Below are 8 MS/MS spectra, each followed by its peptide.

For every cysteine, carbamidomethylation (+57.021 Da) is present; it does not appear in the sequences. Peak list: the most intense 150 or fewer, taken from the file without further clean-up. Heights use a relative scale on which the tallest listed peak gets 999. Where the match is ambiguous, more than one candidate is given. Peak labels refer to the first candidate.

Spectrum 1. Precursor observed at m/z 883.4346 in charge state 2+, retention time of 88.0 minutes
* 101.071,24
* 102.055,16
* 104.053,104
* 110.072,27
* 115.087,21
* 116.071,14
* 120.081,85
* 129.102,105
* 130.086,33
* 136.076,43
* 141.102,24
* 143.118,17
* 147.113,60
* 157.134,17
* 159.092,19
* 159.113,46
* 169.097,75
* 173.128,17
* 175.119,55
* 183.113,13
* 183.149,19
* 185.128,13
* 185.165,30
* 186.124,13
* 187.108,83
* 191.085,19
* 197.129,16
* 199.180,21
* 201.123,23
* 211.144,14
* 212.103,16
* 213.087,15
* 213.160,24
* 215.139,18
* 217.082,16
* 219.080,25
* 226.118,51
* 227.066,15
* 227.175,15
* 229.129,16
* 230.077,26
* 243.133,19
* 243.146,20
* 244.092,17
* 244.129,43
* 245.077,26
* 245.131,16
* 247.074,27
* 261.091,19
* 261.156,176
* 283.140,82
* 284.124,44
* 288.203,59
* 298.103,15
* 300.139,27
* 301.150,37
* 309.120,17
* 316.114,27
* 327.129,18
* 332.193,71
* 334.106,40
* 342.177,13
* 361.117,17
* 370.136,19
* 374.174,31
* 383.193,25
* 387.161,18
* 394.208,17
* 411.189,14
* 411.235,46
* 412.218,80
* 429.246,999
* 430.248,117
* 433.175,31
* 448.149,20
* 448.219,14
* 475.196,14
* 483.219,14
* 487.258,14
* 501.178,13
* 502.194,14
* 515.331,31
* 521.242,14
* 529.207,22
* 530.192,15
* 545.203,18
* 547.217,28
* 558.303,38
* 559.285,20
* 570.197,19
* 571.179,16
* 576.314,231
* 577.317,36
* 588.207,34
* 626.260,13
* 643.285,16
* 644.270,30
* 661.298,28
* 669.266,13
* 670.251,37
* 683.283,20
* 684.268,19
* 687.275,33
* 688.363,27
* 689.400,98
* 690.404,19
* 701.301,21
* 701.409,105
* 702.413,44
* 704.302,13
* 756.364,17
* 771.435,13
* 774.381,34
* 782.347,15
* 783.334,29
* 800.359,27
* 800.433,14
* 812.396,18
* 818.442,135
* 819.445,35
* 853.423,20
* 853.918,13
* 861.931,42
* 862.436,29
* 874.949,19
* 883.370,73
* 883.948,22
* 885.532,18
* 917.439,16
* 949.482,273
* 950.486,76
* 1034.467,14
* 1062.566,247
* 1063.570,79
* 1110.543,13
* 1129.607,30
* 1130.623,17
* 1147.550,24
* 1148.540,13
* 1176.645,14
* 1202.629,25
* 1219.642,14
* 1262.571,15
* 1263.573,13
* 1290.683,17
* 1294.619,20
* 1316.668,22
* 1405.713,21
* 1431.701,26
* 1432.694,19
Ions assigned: 147.113 -> y1 | 261.156 -> y2 | 332.193 -> y3 | 429.246 -> y4 | 576.314 -> y5 | 689.400 -> y6 | 818.442 -> y7 | 949.482 -> y8 | 1062.566 -> y9 | 1219.642 -> y10 | 187.108 -> b2 | 433.175 -> b4 | 547.217 -> b5 | 704.302 -> b6 | 129.102 -> y1-H2O | 130.086 -> y1-NH3 | 243.146 -> y2-H2O | 244.129 -> y2-NH3 | 411.235 -> y4-H2O | 412.218 -> y4-NH3 | 559.285 -> y5-NH3 | 800.433 -> y7-H2O | 1202.629 -> y10-NH3 | 1316.668 -> y11-NH3 | 1431.701 -> y12-NH3 | 169.097 -> b2-H2O | 300.139 -> b3-H2O | 529.207 -> b5-H2O | 530.192 -> b5-NH3 | 687.275 -> b6-NH3 | 800.359 -> b7-NH3 | 159.113 -> a2 | 191.085 -> internal SM-CO | 215.139 -> internal EL-CO | 219.080 -> internal SM | 230.077 -> internal DN | 243.133 -> internal EL | 245.131 -> internal LM | 247.074 -> internal MD | 261.091 -> internal ME | 283.140 -> internal PAN | 334.106 -> internal SMD | 361.117 -> internal MDN | 374.174 -> internal LME | 387.161 -> internal DNR[+0.9840] | 448.149 -> internal SMDN | 487.258 -> internal LMEL | 521.242 -> internal MELF | 102.055 -> imm. E | 104.053 -> imm. M | 120.081 -> imm. F | 430.248 -> y4 13C | 577.317 -> y5 13C | 690.404 -> y6 13C | 819.445 -> y7 13C | 950.486 -> y8 13C | 1063.570 -> y9 13C | 1432.694 -> y12-NH3 13C
Best hit: VSMDNR[+0.9840]LMELFPANK
Probability correct: 0.99
Competing matches: none found
Modified residues: citrullination on R6; Measured neutral mass: 1764.855 Da; Order not fixed by the main ion series: V1-S2, M3-D4

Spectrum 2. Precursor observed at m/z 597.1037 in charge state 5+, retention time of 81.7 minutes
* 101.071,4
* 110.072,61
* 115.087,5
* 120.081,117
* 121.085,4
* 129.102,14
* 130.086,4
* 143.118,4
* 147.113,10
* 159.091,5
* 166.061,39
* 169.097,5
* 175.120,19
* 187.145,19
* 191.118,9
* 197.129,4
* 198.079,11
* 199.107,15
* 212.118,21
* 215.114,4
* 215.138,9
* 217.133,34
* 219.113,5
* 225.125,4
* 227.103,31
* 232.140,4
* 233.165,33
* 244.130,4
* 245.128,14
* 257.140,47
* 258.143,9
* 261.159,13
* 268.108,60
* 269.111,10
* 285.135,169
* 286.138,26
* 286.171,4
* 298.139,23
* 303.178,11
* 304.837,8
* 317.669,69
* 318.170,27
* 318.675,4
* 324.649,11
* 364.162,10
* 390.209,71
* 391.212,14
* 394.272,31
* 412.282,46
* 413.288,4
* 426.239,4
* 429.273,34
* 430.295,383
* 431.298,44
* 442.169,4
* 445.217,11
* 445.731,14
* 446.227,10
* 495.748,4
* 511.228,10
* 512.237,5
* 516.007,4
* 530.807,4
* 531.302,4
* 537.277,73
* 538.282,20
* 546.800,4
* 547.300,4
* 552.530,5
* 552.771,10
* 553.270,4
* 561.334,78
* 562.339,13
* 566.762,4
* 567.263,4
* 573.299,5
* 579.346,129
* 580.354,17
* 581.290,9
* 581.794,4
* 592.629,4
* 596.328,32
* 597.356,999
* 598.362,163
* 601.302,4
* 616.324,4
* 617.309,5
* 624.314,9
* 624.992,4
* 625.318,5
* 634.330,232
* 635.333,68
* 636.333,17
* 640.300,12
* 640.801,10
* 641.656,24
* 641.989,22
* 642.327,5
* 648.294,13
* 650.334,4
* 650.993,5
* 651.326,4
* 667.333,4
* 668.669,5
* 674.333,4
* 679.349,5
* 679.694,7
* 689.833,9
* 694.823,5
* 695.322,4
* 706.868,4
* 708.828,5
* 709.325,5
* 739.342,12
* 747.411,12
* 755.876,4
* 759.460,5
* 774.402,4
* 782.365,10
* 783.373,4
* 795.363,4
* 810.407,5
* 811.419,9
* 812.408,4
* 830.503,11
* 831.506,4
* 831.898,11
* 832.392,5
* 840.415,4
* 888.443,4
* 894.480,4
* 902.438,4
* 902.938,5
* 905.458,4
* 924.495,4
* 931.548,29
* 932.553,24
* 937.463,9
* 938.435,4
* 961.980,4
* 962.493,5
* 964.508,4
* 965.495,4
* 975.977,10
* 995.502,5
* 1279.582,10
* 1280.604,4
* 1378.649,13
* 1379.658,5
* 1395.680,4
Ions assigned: 175.120 -> y1 | 232.140 -> y2 | 303.178 -> y3 | 390.209 -> y4 | 537.277 -> y5 | 634.330 -> y6 | 317.669 -> y6^2 | 747.411 -> y7 | 894.480 -> y8 | 285.135 -> b2 | 511.228 -> b4 | 648.294 -> b5 | 324.649 -> b5^2 | 795.363 -> b6 | 1279.582 -> b11 | 640.300 -> b11^2 | 708.828 -> b12^2 | 782.365 -> b13^2 | 831.898 -> b14^2 | 215.114 -> y2-NH3 | 616.324 -> y6-H2O | 617.309 -> y6-NH3 | 1395.680 -> b25-NH3^2 | 257.140 -> a2 | 191.118 -> internal AF-CO | 199.107 -> internal PE-CO | 217.133 -> internal PF-CO | 219.113 -> internal AF | 227.103 -> internal PE | 233.165 -> internal FL-CO | 245.128 -> internal PF | 261.159 -> internal FL | 298.139 -> internal PEA | 364.162 -> internal HPE | 624.314 -> internal PEHFL | 739.342 -> internal PEHFLD | 101.071 -> imm. Q | 110.072 -> imm. H | 120.081 -> imm. F | 121.085 -> imm. F 13C | 258.143 -> a2 13C | 286.138 -> b2 13C | 318.170 -> y6^2 13C | 318.675 -> y6^2 13C2 | 391.212 -> y4 13C | 512.237 -> b4 13C | 538.282 -> y5 13C | 625.318 -> internal PEHFL 13C | 635.333 -> y6 13C | 636.333 -> y6 13C2 | 640.801 -> b11^2 13C | 709.325 -> b12^2 13C
Best hit: FHPEHFLDAQGHFVKPEAFLPFSAGR
Probability correct: 0.99
Competing matches: none found
Modified residues: none; Measured neutral mass: 2980.482 Da; Order not fixed by the main ion series: F1-H2, P3-E4, L7-G11, K15-A18

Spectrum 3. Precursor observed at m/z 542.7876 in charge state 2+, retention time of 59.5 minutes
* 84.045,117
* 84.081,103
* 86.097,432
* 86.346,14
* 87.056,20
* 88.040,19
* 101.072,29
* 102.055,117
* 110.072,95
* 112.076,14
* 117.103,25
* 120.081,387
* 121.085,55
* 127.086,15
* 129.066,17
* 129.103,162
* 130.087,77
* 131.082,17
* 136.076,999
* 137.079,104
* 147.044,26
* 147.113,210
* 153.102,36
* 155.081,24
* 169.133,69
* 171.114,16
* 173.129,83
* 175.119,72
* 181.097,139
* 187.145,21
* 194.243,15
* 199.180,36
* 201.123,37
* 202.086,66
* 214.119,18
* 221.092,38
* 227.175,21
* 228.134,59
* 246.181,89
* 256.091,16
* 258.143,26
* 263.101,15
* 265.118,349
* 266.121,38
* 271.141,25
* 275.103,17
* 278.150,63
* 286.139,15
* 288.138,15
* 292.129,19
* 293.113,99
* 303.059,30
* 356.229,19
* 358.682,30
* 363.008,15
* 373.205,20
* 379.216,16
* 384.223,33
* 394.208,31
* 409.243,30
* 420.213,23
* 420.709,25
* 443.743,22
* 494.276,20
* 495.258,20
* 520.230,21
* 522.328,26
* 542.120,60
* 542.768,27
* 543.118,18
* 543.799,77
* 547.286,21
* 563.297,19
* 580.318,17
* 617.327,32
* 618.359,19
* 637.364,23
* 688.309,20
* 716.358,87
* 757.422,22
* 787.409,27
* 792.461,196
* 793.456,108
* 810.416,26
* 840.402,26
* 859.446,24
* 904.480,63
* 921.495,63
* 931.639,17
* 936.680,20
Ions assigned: 147.113 -> y1 | 246.181 -> y2 | 409.243 -> y3 | 522.328 -> y4 | 792.461 -> y7 | 921.495 -> y8 | 293.113 -> b2 | 129.103 -> y1-H2O | 130.087 -> y1-NH3 | 904.480 -> y8-NH3 | 275.103 -> b2-H2O | 265.118 -> a2 | 214.119 -> internal VN | 228.134 -> internal NL | 271.141 -> internal GVN | 286.139 -> internal Q[+0.9840]GV | 384.223 -> internal GVNL | 84.081 -> imm. K-NH3 | 86.097 -> imm. L/I | 87.056 -> imm. N | 136.076 -> imm. Y | 137.079 -> imm. Y 13C | 266.121 -> a2 13C
Best hit: YQ[+0.9840]GVNLYVK
Probability correct: 0.98
Competing matches: none found
Modified residues: deamidation on Q2; Measured neutral mass: 1083.561 Da; Order not fixed by the main ion series: G3-N5

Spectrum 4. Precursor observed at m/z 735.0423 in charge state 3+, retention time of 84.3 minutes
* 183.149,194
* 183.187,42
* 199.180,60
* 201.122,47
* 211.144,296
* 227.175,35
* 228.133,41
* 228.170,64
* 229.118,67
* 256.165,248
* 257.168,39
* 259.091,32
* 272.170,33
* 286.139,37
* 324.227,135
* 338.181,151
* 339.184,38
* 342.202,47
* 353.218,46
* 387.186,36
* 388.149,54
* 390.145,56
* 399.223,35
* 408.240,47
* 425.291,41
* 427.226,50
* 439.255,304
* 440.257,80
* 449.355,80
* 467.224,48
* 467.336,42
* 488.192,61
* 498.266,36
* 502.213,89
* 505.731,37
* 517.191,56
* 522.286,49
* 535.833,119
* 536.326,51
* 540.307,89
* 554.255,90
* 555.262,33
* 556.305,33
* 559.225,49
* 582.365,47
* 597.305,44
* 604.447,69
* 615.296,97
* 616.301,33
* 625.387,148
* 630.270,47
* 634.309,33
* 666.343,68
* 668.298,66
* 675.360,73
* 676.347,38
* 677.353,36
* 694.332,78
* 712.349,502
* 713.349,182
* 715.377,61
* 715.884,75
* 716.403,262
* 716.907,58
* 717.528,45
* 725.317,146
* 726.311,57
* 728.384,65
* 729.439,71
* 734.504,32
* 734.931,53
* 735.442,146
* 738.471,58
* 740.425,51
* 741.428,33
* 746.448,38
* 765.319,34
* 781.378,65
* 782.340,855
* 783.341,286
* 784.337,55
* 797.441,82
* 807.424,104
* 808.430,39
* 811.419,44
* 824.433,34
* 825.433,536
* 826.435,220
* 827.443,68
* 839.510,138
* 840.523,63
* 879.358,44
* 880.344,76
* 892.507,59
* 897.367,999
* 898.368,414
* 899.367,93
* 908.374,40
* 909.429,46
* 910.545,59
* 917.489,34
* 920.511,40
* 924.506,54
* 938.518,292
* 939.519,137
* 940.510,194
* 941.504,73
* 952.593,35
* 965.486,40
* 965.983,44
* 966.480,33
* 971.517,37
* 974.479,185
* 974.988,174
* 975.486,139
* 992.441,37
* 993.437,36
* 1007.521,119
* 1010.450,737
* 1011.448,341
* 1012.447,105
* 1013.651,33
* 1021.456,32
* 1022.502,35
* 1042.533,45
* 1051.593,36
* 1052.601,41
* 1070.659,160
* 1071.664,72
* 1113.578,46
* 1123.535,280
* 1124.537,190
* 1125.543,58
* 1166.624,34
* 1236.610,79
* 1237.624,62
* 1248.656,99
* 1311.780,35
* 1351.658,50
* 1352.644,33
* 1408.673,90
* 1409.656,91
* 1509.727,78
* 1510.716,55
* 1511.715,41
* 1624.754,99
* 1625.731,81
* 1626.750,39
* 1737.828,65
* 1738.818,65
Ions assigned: 338.181 -> y2 | 467.224 -> y3 | 554.255 -> y4 | 668.298 -> y5 | 725.317 -> y6 | 782.340 -> y7 | 897.367 -> y8 | 1010.450 -> y9 | 505.731 -> y9^2 | 1123.535 -> y10 | 1236.610 -> y11 | 1351.658 -> y12 | 1408.673 -> y13 | 1509.727 -> y14 | 1624.754 -> y15 | 1737.828 -> y16 | 974.479 -> y18^2 | 256.165 -> b2 | 353.218 -> b3 | 765.319 -> y7-NH3 | 879.358 -> y8-H2O | 880.344 -> y8-NH3 | 992.441 -> y9-H2O | 965.486 -> y18-H2O^2 | 228.170 -> a2 | 183.149 -> internal PL-CO | 199.180 -> internal LL-CO | 201.122 -> internal LD-CO | 211.144 -> internal PL | 227.175 -> internal LL | 229.118 -> internal LD | 286.139 -> internal GDI | 324.227 -> internal PLL | 342.202 -> internal LLD | 387.186 -> internal LDTG | 388.149 -> internal GNSE | 399.223 -> internal GDII | 439.255 -> internal PLLD | 257.168 -> b2 13C | 339.184 -> y2 13C | 440.257 -> internal PLLD 13C | 555.262 -> y4 13C | 783.341 -> y7 13C | 898.368 -> y8 13C | 899.367 -> y8 13C2 | 965.983 -> y18-H2O^2 13C | 966.480 -> y18-H2O^2 13C2 | 974.988 -> y18^2 13C | 975.486 -> y18^2 13C2 | 993.437 -> y9-H2O 13C | 1011.448 -> y9 13C | 1012.447 -> y9 13C2 | 1124.537 -> y10 13C | 1125.543 -> y10 13C2 | 1237.624 -> y11 13C | 1738.818 -> y16 13C
Best hit: [+43.0058]-LVPLLDTGDIIIDGGNSEYR
Probability correct: 0.99
Competing matches: none found
Modified residues: carbamylation on the N-terminus; Measured neutral mass: 2202.105 Da; Order not fixed by the main ion series: L1-V2, Y19-R20

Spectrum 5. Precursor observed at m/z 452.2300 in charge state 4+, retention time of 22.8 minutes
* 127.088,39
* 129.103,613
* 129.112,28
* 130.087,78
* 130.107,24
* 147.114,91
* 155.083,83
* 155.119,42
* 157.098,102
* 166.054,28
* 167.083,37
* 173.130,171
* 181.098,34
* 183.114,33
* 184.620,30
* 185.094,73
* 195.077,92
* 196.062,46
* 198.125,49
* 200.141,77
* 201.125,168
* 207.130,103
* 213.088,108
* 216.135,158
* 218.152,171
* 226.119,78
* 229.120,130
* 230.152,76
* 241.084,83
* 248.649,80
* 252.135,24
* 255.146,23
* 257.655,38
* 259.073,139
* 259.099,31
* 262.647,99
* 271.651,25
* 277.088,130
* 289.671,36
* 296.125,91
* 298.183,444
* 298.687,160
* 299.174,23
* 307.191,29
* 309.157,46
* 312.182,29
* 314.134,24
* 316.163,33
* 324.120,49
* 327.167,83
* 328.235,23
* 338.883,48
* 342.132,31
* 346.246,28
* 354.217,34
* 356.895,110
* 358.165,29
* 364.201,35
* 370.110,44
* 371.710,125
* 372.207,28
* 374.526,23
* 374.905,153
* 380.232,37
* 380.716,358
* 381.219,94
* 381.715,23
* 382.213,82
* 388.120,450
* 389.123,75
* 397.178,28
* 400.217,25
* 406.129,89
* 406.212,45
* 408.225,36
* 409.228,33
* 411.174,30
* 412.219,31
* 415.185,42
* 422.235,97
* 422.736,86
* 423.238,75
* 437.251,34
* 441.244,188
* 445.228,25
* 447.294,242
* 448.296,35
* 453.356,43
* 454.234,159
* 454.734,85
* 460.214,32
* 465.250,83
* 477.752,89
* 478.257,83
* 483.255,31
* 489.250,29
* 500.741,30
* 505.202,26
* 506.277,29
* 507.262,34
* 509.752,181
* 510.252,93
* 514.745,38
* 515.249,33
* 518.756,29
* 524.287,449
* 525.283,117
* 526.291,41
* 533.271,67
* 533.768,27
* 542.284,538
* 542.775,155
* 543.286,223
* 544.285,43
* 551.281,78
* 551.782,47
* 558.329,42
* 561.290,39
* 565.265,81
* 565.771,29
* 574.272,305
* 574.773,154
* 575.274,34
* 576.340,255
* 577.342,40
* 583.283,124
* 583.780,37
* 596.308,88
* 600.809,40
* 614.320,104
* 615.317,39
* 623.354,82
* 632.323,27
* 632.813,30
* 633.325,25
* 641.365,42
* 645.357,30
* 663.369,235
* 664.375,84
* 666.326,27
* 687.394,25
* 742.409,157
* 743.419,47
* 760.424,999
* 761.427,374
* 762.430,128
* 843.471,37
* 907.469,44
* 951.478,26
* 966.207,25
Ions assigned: 147.114 -> y1 | 218.152 -> y2 | 346.246 -> y3 | 447.294 -> y4 | 576.340 -> y5 | 663.369 -> y6 | 760.424 -> y7 | 380.716 -> y7^2 | 907.469 -> y8 | 454.234 -> y8^2 | 518.756 -> y9^2 | 583.283 -> y10^2 | 632.813 -> y11^2 | 216.135 -> b2 | 441.244 -> b5 | 271.651 -> b6^2 | 641.365 -> b7 | 129.103 -> y1-H2O | 130.087 -> y1-NH3 | 200.141 -> y2-H2O | 201.125 -> y2-NH3 | 328.235 -> y3-H2O | 558.329 -> y5-H2O | 645.357 -> y6-H2O | 742.409 -> y7-H2O | 371.710 -> y7-H2O^2 | 372.207 -> y7-NH3^2 | 422.235 -> y8-CH4SO^2 | 445.228 -> y8-H2O^2 | 509.752 -> y9-H2O^2 | 551.281 -> y10-CH4SO^2 | 574.272 -> y10-H2O^2 | 600.809 -> y11-CH4SO^2 | 198.125 -> b2-H2O | 255.146 -> b3-H2O | 524.287 -> b6-H2O | 262.647 -> b6-H2O^2 | 623.354 -> b7-H2O | 312.182 -> b7-H2O^2 | 514.745 -> b10-H2O^2 | 127.088 -> internal GP-CO | 155.083 -> internal GP | 157.098 -> internal PS-CO | 167.083 -> internal PS-H2O | 185.094 -> internal PS | 226.119 -> internal GPA | 229.120 -> internal VE | 230.152 -> internal TK | 277.088 -> internal EM[+15.9949] | 296.125 -> internal PSE-H2O | 314.134 -> internal PSE | 327.167 -> internal GPAT | 354.217 -> internal KGPA | 358.165 -> internal VEE | 388.120 -> internal EEM[+15.9949]-H2O | 406.129 -> internal EEM[+15.9949] | 415.185 -> internal PSET | 505.202 -> internal VEEM[+15.9949] | 614.320 -> internal PSETKA | 130.107 -> y1-H2O 13C | 381.219 -> y7^2 13C | 389.123 -> internal EEM[+15.9949]-H2O 13C | 422.736 -> y8-CH4SO^2 13C | 423.238 -> y8-CH4SO^2 13C2 | 448.296 -> y4 13C | 454.734 -> y8^2 13C | 510.252 -> y9-H2O^2 13C | 515.249 -> b10-H2O^2 13C | 551.782 -> y10-CH4SO^2 13C | 574.773 -> y10-H2O^2 13C | 575.274 -> y10-H2O^2 13C2 | 577.342 -> y5 13C | 583.780 -> y10^2 13C | 664.375 -> y6 13C | 743.419 -> y7-H2O 13C | 761.427 -> y7 13C | 762.430 -> y7 13C2
Best hit: SKGPATVEEM[+15.9949]PSETKAK
Probability correct: 0.90
Competing matches: none found
Modified residues: oxidation on M10; Measured neutral mass: 1804.891 Da; Order not fixed by the main ion series: S1-K2, G3-A5

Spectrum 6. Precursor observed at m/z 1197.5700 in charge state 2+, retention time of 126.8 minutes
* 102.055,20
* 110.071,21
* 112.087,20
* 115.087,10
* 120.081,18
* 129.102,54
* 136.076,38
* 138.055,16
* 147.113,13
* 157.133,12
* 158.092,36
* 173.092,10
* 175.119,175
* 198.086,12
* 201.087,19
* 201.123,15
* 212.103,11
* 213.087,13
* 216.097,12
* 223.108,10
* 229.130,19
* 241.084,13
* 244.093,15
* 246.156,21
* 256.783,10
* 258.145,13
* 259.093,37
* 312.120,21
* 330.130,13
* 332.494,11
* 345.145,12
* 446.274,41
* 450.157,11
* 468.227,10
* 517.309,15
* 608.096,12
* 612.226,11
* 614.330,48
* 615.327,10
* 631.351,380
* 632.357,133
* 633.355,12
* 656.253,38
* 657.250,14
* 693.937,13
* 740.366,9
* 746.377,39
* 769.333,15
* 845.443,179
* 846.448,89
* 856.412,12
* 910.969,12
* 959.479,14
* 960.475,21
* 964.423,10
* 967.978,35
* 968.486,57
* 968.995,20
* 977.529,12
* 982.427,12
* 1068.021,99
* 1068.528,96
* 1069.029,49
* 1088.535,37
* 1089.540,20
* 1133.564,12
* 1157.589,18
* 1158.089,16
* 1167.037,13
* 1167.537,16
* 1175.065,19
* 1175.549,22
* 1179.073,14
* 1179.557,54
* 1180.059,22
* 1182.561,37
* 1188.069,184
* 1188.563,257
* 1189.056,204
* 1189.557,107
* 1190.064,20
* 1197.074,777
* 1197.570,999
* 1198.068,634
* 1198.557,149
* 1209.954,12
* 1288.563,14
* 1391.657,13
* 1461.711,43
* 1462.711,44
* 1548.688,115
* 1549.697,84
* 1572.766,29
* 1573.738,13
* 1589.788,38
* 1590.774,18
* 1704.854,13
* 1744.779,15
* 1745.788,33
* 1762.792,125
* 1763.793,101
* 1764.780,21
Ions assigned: 175.119 -> y1 | 246.156 -> y2 | 446.274 -> y4 | 517.309 -> y5 | 631.351 -> y6 | 746.377 -> y7 | 845.443 -> y8 | 960.475 -> y9 | 1088.535 -> y10 | 910.969 -> y16^2 | 967.978 -> y17^2 | 1068.021 -> y19^2 | 259.093 -> b2 | 330.130 -> b3 | 1548.688 -> b13 | 1762.792 -> b15 | 158.092 -> y1-NH3 | 229.130 -> y2-NH3 | 614.330 -> y6-NH3 | 1461.711 -> y13-NH3 | 1589.788 -> y14-NH3 | 959.479 -> y17-NH3^2 | 241.084 -> b2-H2O | 312.120 -> b3-H2O | 656.253 -> b6-H2O | 769.333 -> b7-H2O | 1288.563 -> b11-NH3 | 1744.779 -> b15-H2O | 102.055 -> a1 | 1188.069 -> precursor-H2O^2 | 1197.074 -> precursor^2 | 173.092 -> internal EA-CO | 198.086 -> internal NT-H2O | 201.087 -> internal EA | 201.123 -> internal SL | 216.097 -> internal NT | 244.093 -> internal EN | 112.087 -> imm. R-NH3 | 120.081 -> imm. F | 632.357 -> y6 13C | 633.355 -> y6 13C2 | 657.250 -> b6-H2O 13C | 846.448 -> y8 13C | 968.486 -> y17^2 13C | 968.995 -> y17^2 13C2 | 1068.528 -> y19^2 13C | 1069.029 -> y19^2 13C2 | 1089.540 -> y10 13C | 1188.563 -> precursor-H2O^2 13C | 1189.056 -> precursor-H2O^2 13C2 | 1189.557 -> precursor-H2O^2 13C3 | 1197.570 -> precursor^2 13C | 1198.068 -> precursor^2 13C2 | 1462.711 -> y13-NH3 13C | 1549.697 -> b13 13C | 1745.788 -> b15-H2O 13C | 1763.793 -> b15 13C
Best hit: EEAENTLQSFRQDVDNASLAR selected as M+1
Probability correct: 0.90
Competing matches: none found
Modified residues: none; Measured neutral mass: 2393.125 Da (M+1 peak); Order not fixed by the main ion series: T6-R11, S18-L19

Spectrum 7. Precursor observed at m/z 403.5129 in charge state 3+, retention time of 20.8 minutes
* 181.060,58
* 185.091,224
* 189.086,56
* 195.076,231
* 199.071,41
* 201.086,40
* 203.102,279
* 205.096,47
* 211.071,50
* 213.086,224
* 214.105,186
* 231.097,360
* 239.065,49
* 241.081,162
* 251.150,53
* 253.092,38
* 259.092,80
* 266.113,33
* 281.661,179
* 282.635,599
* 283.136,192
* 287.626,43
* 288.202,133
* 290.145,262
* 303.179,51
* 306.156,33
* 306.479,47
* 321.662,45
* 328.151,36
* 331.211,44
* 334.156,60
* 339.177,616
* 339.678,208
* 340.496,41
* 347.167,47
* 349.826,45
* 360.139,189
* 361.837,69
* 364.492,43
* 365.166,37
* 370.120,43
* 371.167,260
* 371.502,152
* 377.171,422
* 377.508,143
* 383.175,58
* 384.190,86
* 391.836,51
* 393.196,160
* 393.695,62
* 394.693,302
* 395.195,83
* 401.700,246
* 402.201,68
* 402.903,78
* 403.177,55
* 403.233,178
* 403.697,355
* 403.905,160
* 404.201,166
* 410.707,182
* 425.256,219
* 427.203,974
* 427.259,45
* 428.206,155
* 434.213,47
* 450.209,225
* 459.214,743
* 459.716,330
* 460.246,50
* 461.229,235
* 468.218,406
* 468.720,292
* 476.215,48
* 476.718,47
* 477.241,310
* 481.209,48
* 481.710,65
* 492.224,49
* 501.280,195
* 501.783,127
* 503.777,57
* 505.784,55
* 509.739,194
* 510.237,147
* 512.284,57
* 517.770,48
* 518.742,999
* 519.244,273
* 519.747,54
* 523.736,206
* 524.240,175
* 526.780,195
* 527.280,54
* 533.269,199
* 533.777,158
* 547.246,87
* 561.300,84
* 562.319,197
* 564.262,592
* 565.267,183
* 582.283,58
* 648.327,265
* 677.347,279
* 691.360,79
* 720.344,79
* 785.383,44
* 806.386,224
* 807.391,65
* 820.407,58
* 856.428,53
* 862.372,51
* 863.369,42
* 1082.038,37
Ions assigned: 290.145 -> y2 | 427.203 -> y3 | 214.105 -> y3^2 | 564.262 -> y4 | 282.635 -> y4^2 | 677.347 -> y5 | 339.177 -> y5^2 | 806.386 -> y6 | 468.218 -> y7^2 | 518.742 -> y8^2 | 394.693 -> y6-H2O^2 | 459.214 -> y7-H2O^2 | 509.739 -> y8-H2O^2 | 203.102 -> internal TE-CO | 213.086 -> internal TE-H2O | 231.097 -> internal TE | 241.081 -> internal EE-H2O | 251.150 -> internal LH | 253.092 -> internal HD | 259.092 -> internal EE | 360.139 -> internal TEE | 283.136 -> y4^2 13C | 339.678 -> y5^2 13C | 395.195 -> y6-H2O^2 13C | 428.206 -> y3 13C | 459.716 -> y7-H2O^2 13C | 468.720 -> y7^2 13C | 510.237 -> y8-H2O^2 13C | 519.244 -> y8^2 13C | 519.747 -> y8^2 13C2 | 565.267 -> y4 13C | 807.391 -> y6 13C
Best hit: [+43.0058]-ETEELHHDR
Probability correct: 0.99
Competing matches: none found
Modified residues: carbamylation on the N-terminus; Measured neutral mass: 1207.517 Da; Order not fixed by the main ion series: D8-R9

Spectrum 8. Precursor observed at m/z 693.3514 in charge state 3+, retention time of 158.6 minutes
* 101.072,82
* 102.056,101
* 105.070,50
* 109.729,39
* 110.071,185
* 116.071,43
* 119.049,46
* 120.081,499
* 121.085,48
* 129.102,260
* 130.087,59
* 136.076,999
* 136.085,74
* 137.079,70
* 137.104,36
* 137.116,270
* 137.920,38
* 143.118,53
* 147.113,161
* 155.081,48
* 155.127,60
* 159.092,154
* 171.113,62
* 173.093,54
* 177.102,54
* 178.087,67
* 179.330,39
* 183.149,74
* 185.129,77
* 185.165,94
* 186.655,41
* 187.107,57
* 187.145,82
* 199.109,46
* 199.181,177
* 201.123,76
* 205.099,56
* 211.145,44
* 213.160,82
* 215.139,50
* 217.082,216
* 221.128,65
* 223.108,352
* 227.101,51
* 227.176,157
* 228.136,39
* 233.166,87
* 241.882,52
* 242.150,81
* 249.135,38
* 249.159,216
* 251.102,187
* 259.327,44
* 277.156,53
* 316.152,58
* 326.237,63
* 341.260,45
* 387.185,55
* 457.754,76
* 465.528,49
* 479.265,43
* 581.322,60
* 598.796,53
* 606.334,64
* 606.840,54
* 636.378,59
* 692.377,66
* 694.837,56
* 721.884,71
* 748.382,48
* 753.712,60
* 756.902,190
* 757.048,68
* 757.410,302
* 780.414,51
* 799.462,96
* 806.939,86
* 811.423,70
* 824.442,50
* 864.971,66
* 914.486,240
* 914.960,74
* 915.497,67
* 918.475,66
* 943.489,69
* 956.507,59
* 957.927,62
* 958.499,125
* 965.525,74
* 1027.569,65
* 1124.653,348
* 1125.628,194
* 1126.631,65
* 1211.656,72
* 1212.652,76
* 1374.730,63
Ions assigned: 147.113 -> y1 | 799.462 -> y6 | 914.486 -> y7 | 457.754 -> y7^2 | 1027.569 -> y8 | 1124.653 -> y9 | 1211.656 -> y10 | 606.334 -> y10^2 | 756.902 -> y13^2 | 251.102 -> b2 | 129.102 -> y1-H2O | 130.087 -> y1-NH3 | 748.382 -> y13-NH3^2 | 223.108 -> a2 | 316.152 -> internal SEV | 387.185 -> internal SEVA | 102.056 -> imm. E | 120.081 -> imm. F | 136.076 -> imm. Y | 121.085 -> imm. F 13C | 137.079 -> imm. Y 13C | 606.840 -> y10^2 13C | 757.410 -> y13^2 13C | 915.497 -> y7 13C | 1212.652 -> y10 13C
Best hit: YSSEVATESPLDFTKYLK
Probability correct: 0.90
Competing matches: none found
Modified residues: none; Measured neutral mass: 2077.032 Da; Order not fixed by the main ion series: Y1-S2, S3-V5, A6-E8, F13-L17

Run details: Source organism: Homo sapiens. The sample was digested using trypsin. Peptides were fragmented with HCD.